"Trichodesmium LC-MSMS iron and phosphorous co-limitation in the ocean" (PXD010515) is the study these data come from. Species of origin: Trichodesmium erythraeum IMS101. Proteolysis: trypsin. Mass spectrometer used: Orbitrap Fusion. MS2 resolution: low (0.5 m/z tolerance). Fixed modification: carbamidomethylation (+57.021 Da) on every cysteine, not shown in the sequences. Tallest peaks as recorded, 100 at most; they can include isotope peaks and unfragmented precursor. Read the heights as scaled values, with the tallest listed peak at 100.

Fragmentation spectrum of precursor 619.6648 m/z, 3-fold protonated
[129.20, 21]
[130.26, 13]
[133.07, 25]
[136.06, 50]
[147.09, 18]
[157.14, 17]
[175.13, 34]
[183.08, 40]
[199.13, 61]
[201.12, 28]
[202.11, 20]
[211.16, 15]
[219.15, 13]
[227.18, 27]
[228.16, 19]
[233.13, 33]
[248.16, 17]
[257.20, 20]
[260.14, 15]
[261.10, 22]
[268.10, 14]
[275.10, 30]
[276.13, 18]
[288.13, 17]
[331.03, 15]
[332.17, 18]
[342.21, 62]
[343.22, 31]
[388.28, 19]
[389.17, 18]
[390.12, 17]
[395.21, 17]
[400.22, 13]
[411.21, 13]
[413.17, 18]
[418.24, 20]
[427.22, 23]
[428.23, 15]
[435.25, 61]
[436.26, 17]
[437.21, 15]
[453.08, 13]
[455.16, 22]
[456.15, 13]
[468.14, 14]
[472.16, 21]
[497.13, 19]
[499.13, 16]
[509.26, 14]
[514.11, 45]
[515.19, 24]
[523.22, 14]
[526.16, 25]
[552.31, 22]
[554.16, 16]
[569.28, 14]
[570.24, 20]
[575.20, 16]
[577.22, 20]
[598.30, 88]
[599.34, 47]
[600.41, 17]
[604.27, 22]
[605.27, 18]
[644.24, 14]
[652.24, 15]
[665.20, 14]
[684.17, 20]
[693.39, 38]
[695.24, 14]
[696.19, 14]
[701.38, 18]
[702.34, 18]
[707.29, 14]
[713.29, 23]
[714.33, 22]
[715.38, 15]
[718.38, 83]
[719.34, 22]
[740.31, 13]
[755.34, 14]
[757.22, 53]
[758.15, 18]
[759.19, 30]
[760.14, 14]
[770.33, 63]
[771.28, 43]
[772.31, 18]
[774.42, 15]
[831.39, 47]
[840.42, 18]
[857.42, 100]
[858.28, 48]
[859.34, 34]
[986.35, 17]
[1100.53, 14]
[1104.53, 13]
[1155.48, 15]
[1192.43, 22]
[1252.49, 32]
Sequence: LIDIPISNCINSEIQK
Certainty: secure, 99%
Modified residues: only the fixed ones
Calculated mass: 1855.9713 Da
Bond coverage: 10 of 15
Source protein: Glucose-1-phosphate adenylyltransferase (Tery_4395, Q10WJ1)
Residues: 37-52
Taxon: Trichodesmium erythraeum
Peak annotations: y1 = 147.09 | a2 = 199.13 | b2 = 227.18 | y2-H2O = 257.20 | y2 = 275.10 | b3 = 342.21 | y3 = 388.28 | b9++ = 514.11 | b5 = 552.31 | b10++ = 570.24 | y5 = 604.27 | y6-NH3 = 701.38 | y12++ = 702.34 | y6 = 718.38 | y6 iso1 = 719.34 | y7 = 831.39